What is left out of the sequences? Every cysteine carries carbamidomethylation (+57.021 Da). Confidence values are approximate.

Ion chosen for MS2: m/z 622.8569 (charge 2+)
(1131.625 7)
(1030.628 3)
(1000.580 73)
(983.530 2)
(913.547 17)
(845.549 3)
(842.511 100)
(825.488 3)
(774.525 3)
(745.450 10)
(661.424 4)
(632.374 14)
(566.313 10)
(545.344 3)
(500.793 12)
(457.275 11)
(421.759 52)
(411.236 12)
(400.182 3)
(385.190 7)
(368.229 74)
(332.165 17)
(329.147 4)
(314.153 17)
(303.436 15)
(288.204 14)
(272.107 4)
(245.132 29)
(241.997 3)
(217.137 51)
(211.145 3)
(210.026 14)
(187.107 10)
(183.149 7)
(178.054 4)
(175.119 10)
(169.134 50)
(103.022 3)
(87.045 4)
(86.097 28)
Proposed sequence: LMSAPLSKELR
Reliability: near certain, 99%
Modifications: none
Elemental formula: C54H97N15O16S
Mass error: +2.7 ppm
Backbone bonds with an ion: 9 of 10
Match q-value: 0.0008
Precursor neutral mass: 1243.699 Da
Order not fixed by the main ion series: K8-E9
Explained peaks: 86.10 imm. L/I, 175.12 y1, 183.15 PL-CO internal, 211.15 PL internal, 217.14 a2, 245.13 b2, 288.20 y2, 314.15 b3-H2O, 332.17 b3, 385.19 b4-H2O, 421.76 y7++, 457.28 y8++, 500.79 y9++, 545.34 y4, 566.31 y10++, 632.37 y5, 745.45 y6, 825.49 y7-NH3, 842.51 y7, 913.55 y8, 1000.58 y9, 1131.63 y10

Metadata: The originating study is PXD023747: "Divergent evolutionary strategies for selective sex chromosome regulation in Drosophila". Organism of origin: Drosophila virilis. Sample conditions: treatment: FLAG pull-down of MSL2vir-FLAG; extract: anti-FLAG affinity purification, on-bead tryptic digest. Protease used: trypsin. MS/MS on Q Exactive HF, fragmentation by HCD.